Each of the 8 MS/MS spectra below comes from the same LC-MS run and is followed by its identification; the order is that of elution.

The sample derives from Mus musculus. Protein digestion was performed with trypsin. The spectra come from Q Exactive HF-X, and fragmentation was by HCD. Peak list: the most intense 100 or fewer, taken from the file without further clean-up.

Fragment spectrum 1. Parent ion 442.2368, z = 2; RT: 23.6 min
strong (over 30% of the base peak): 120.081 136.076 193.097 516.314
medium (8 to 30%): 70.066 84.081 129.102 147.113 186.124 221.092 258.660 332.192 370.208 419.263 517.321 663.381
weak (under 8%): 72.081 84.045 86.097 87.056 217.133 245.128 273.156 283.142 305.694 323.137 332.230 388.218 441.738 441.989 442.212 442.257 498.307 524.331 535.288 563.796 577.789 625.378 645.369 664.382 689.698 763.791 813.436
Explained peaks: immonium P = 70.066, immonium K-NH3 = 84.081, immonium F = 120.081, y1-H2O = 129.102, immonium Y = 136.076, y1 = 147.113, int. GK = 186.124, a2 = 193.097, int. FP-CO = 217.133, b2 = 221.092, int. FP = 245.128, y5²⁺ = 258.660, int. SGK = 273.156, y6²⁺ = 332.192, y3 = 332.230, int. PSGK = 370.208, y4 = 419.263, y5-H2O = 498.307, y5 = 516.314, y5 isotope = 517.321, y6-H2O = 645.369, y6 = 663.381, y6 isotope = 664.382
Top hit: GYFPSGKK
Conf.: 0.99

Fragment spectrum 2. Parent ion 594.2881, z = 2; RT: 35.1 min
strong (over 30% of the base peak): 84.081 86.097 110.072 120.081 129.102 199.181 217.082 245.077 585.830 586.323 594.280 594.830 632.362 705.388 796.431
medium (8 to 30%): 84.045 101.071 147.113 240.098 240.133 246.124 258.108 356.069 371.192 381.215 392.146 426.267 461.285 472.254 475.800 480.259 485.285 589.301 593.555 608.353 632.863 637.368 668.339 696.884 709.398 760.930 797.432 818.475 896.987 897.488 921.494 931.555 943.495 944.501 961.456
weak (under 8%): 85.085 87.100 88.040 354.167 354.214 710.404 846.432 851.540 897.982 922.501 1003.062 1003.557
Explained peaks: immonium E-H2O = 84.045, immonium K-NH3 = 84.081, immonium K-NH3 isotope = 85.085, a1 = 88.040, immonium F = 120.081, y1-H2O = 129.102, y1 = 147.113, a2 = 217.082, b2 = 245.077, b3 = 392.146, y4 = 461.285, y8²⁺ = 472.254, y5 = 608.353, y6 = 709.398, y6 isotope = 710.404, y7 = 796.431, y7 isotope = 797.432, y8 = 943.495, y8 isotope = 944.501
Top hit: DEFSTFGTRK
Conf.: 0.99
Another precursor seems to contribute: QELIDSISRK [z=2] - b2 = 258.108, b3 = 371.192, y6 = 705.388, y7 = 818.475, y8 = 931.555

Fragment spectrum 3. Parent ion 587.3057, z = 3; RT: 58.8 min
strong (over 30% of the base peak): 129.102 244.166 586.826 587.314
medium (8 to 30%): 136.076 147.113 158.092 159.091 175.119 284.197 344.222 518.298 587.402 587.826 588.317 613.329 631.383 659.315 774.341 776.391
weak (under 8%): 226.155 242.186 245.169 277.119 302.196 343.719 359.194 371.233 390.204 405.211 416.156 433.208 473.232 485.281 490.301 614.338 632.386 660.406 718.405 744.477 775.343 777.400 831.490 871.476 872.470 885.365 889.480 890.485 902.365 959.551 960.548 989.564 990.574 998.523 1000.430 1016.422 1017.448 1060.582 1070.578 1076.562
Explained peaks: y1-H2O = 129.102, y1 = 147.113, immonium W = 159.091, y2-H2O = 226.155, b2 = 242.186, y2 = 244.166, y2 isotope = 245.169, int. EF = 277.119, y3 = 359.194, b3 = 371.233, int. EFI = 390.204, int. DWN = 416.156, y4 = 473.232, a4 = 490.301, b4 = 518.298, b5 = 631.383, b5 isotope = 632.386, y5 = 659.315, y6 = 774.341, y6 isotope = 775.343
Top hit: LKEFILNQDWNDPK
Conf.: 0.99
Another precursor seems to contribute: NVQLSLLTER [z=2] - y1 = 175.119, y3 = 405.211, y6 = 718.405, y7 = 831.490, y8 = 959.551

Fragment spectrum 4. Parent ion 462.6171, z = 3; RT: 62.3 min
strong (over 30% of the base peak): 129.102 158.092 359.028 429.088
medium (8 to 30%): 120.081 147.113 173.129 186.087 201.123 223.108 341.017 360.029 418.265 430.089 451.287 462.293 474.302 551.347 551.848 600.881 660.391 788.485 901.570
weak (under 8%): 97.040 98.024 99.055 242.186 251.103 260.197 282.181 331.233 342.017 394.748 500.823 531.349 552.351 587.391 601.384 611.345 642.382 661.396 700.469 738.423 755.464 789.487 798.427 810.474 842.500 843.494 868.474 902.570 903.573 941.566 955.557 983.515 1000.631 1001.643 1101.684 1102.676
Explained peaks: y1-H2O = 129.102, y1 = 147.113, a2 = 158.092, b2 = 186.087, y4-NH3²⁺ = 201.123, y2-H2O = 242.186, y2 = 260.197, y3 = 331.233, y7²⁺ = 394.748, y4 = 418.265, y8²⁺ = 451.287, y9²⁺ = 500.823, y5 = 531.349, y10²⁺ = 551.347, y10²⁺ isotope = 551.848, y10²⁺ 2nd isotope = 552.351, y11²⁺ = 600.881, y11²⁺ isotope = 601.384, y6-H2O = 642.382, y6 = 660.391, y6 isotope = 661.396, y7 = 788.485, y7 isotope = 789.487, y8 = 901.570, y8 isotope = 902.570, y8 2nd isotope = 903.573, y9 = 1000.631, y10 = 1101.684
Top hit: NAVTVLKELSAIK
Conf.: 0.99

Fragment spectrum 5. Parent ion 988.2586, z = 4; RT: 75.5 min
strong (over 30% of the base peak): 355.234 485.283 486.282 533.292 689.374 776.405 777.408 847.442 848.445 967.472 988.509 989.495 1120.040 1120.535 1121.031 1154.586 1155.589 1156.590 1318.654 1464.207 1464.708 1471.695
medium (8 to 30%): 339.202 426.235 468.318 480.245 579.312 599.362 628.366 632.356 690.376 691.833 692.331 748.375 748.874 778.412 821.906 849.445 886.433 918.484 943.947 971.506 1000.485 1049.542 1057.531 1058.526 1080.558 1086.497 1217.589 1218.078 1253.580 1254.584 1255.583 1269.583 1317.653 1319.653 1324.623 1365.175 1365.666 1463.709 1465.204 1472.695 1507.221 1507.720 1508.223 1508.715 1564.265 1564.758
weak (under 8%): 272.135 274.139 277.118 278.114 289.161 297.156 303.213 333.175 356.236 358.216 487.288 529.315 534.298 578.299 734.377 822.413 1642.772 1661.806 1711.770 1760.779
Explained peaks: y2 = 303.213, b3 = 355.234, b3 isotope = 356.236, b4 = 468.318, y4 = 529.315, b5 = 599.362, y5 = 628.366, y20²⁺ = 1049.542, b25²⁺ = 1317.653, y28²⁺ = 1463.709, y28²⁺ isotope = 1464.207, y28²⁺ 2nd isotope = 1464.708, y28²⁺ 3rd isotope = 1465.204, y29²⁺ = 1507.221, y29²⁺ isotope = 1507.720, y29²⁺ 2nd isotope = 1508.223, y29²⁺ 3rd isotope = 1508.715, b32²⁺ = 1661.806
Top hit: ILQLMPQLSPTPSMMPSPNSHAAGFKGFGLEGVPEKR
Conf.: 0.90

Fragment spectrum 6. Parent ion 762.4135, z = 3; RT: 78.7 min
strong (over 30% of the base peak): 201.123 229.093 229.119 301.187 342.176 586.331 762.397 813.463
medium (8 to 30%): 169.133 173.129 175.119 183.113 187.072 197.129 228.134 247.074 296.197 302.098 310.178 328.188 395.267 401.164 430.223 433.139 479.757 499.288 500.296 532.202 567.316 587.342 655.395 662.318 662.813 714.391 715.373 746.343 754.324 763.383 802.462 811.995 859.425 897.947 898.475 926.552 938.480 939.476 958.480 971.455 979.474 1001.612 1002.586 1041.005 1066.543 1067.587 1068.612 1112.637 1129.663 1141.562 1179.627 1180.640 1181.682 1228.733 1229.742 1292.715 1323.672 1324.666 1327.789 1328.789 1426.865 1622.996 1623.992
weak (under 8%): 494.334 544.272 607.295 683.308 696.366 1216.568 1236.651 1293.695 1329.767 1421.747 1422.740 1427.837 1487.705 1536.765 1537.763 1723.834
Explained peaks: b2 = 247.074, b4 = 433.139, b5 = 532.202, y12-H2O²⁺ = 655.395, y15²⁺ = 811.995, y9 = 1001.612, y20-H2O²⁺ = 1068.612, y10-NH3 = 1112.637, y10 = 1129.663, y11 = 1228.733, y11 isotope = 1229.742, y12 = 1327.789, y12 isotope = 1328.789, y13 = 1426.865, y15 = 1622.996, y15 isotope = 1623.992
Top hit: MDGEVMPVVVVQNATVLDLKK
Conf.: 0.90
Another precursor seems to contribute: VEVYADADEILQEEIKEYK [z=3] - b2 = 229.119, y2 = 310.178, b3 = 328.188, y4 = 567.316, y7 = 938.480, y8 = 1066.543, y9 = 1179.627, y10 = 1292.715, y11 = 1421.747

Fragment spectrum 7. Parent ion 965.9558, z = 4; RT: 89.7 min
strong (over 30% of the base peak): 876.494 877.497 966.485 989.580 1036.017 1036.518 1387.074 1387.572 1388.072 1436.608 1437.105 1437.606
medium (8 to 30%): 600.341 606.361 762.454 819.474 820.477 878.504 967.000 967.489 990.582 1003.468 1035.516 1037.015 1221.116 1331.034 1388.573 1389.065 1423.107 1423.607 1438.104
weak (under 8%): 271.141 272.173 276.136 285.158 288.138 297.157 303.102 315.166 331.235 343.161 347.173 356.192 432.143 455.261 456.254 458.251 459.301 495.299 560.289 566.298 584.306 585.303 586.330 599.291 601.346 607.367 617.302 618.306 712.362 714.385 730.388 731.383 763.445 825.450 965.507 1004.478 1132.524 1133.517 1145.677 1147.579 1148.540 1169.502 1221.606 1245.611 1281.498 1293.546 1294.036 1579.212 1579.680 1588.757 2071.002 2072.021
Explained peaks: int. GGGV = 271.141, int. FQ = 276.136, int. IGGG = 285.158, b2 = 303.102, y3 = 331.235, int. FQA = 347.173, b3 = 432.143, y4 = 459.301, y10²⁺ = 495.299, y5 = 606.361, y5 isotope = 607.367, y7 = 762.454, y8 = 819.474, y8 isotope = 820.477, y9 = 876.494, y9 isotope = 877.497, y9 2nd isotope = 878.504, y10 = 989.580, y10 isotope = 990.582, y12 = 1145.677, b24²⁺ = 1387.074, b24²⁺ isotope = 1387.572, b24²⁺ 2nd isotope = 1388.072, b24²⁺ 3rd isotope = 1388.573, b25²⁺ = 1436.608, b25²⁺ isotope = 1437.105, b25²⁺ 2nd isotope = 1437.606, b25²⁺ 3rd isotope = 1438.104
Top hit: [+42.0106]-MEEYAREPCPWRIVDDCGGAFTM[+15.9949]GVIGGGVFQAIK
Conf.: 0.90
Another precursor seems to contribute: LQNVEQLPPDEIKELCQSVMPAGIDK [z=3] - b3 = 356.192, b4 = 455.261, b5 = 584.306, y6 = 600.341, b6 = 712.362, b7 = 825.450, y11 = 1148.540

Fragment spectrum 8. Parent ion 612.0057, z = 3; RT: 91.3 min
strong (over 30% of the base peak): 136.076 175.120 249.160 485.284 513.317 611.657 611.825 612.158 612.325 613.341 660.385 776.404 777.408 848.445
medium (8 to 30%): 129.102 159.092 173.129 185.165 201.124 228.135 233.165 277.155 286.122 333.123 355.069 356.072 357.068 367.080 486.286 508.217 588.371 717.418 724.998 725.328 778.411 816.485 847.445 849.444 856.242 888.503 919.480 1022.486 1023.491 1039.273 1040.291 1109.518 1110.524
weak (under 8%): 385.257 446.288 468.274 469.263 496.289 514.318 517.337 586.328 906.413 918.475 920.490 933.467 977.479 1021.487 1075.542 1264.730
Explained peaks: immonium W = 159.092, y1 = 175.120, y3 = 385.257, y4-NH3 = 496.289, y4 = 513.317, y4 isotope = 514.318, y5 = 660.385, y7 = 888.503
Top hit: KGLFSVWQEVFQLPR
Conf.: 0.90